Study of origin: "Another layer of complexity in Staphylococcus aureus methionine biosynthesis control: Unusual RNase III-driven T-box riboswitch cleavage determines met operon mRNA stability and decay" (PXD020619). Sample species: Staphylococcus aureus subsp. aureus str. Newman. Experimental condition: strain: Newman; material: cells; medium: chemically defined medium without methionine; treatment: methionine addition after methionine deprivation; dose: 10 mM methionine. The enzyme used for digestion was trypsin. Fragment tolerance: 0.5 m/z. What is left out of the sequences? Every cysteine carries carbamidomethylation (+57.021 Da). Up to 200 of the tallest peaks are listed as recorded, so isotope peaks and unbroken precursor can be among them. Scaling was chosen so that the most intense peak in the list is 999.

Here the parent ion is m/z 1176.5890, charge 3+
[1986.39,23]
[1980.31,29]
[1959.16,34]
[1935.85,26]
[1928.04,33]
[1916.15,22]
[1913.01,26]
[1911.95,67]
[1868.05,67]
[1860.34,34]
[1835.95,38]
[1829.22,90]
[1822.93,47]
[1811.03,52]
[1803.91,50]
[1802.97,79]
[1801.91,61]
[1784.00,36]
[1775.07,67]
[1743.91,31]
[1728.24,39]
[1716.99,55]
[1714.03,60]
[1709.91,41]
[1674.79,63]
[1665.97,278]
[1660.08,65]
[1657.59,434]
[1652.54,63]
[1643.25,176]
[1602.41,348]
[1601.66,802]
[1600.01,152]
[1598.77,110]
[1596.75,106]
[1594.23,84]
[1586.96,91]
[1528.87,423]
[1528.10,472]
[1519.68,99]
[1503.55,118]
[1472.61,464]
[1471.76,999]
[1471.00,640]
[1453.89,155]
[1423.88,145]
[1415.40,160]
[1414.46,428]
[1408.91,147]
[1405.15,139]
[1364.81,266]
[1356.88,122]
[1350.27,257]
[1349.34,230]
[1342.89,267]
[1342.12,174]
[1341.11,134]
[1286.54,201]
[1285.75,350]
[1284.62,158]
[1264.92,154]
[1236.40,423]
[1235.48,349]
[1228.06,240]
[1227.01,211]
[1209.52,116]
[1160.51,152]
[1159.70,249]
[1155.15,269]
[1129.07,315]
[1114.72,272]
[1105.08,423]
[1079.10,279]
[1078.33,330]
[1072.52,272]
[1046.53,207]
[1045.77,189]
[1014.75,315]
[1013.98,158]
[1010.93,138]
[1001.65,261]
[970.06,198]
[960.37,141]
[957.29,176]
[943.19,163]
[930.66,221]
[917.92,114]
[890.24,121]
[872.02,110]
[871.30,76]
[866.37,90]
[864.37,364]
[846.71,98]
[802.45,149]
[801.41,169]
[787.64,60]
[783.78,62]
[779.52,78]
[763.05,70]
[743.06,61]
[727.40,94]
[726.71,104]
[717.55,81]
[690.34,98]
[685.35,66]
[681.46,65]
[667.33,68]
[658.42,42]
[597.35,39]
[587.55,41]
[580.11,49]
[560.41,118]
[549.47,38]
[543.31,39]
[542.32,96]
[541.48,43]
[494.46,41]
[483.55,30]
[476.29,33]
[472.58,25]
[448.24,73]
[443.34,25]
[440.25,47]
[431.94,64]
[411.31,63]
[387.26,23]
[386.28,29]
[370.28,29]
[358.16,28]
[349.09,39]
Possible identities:
#1 AQQFINEEVQSVEDAIKGAQDIIAEQISDNPK - 99%
Mods: none
Precursor error: +0.7 ppm
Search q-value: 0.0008
Taxon: Staphylococcus aureus
What each peak is:
358.16: y3+
542.32: y5-H2O+
560.41: y5+
801.41: y7+
864.37: y16++
930.66: y8+
943.19: y26+++
1001.65: y9+
1013.98: y19++
1078.33: y20++
1114.72: y10+
1159.70: a10+
1235.48: y23++
1284.62: y24++
1342.89: y12+
1349.34: y25++
1356.88: b12-NH3+
1453.89: y13-NH3+
1471.00: y13+ or y27++
1598.77: y15+
1600.01: b14-H2O+
1643.25: b30++
1784.00: b16-H2O+
1801.91: b16+
1802.97: b16+ 13C